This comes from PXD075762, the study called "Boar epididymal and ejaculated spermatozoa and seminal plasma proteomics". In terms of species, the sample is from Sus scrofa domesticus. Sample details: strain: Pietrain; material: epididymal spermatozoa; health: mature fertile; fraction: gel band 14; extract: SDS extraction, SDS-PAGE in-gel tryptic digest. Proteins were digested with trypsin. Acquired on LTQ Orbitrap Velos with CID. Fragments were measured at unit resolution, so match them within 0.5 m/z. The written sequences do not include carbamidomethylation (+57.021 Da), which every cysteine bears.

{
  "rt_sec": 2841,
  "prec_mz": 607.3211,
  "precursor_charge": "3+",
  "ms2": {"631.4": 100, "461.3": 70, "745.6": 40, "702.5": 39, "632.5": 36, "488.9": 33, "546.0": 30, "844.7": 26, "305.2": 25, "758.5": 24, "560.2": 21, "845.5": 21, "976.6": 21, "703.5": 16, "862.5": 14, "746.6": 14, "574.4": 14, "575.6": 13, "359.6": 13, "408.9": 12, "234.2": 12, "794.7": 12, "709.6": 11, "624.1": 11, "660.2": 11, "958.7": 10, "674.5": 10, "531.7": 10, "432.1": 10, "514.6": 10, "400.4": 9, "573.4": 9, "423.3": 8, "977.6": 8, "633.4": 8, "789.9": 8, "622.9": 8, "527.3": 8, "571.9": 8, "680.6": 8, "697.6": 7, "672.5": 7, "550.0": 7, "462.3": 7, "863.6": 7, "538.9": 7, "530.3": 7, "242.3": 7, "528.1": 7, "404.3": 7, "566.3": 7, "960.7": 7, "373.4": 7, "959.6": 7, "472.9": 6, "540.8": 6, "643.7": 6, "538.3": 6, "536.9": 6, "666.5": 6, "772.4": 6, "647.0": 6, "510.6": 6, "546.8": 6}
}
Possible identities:
  FGRVDVAVNCAGIGVASK [very high, 99%]
Chemical formula: C78H130N24O24S
Error: +0.2 ppm
Backbone bonds with an ion: 11 of 17
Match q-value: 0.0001
Protein match: 3-hydroxyacyl-CoA dehydrogenase type-2 (HSD17B10, A0A8D1WB63)
Residues: 114-131
Precursor neutral mass: 1818.941 Da
Order taken from the database: F1-V6, S17-K18
Ion assignments: 631.4 = y7, 461.3 = y5, 745.6 = b7, 702.5 = y8, 632.5 = y7 13C, 488.9 = y10 2+, 844.7 = b8, 305.2 = y3, 758.5 = b15 2+, 560.2 = b10 2+, 976.6 = y10, 703.5 = y8 13C, 862.5 = y9, 746.6 = b7 13C, 574.4 = y6, 234.2 = y2, 624.1 = b12 2+, 674.5 = b6, 432.1 = y9 2+, 977.6 = y10 13C, 680.6 = b13 2+, 462.3 = y5 13C, 863.6 = y9 13C, 404.3 = y4, 373.4 = b7 2+, 538.3 = y11 2+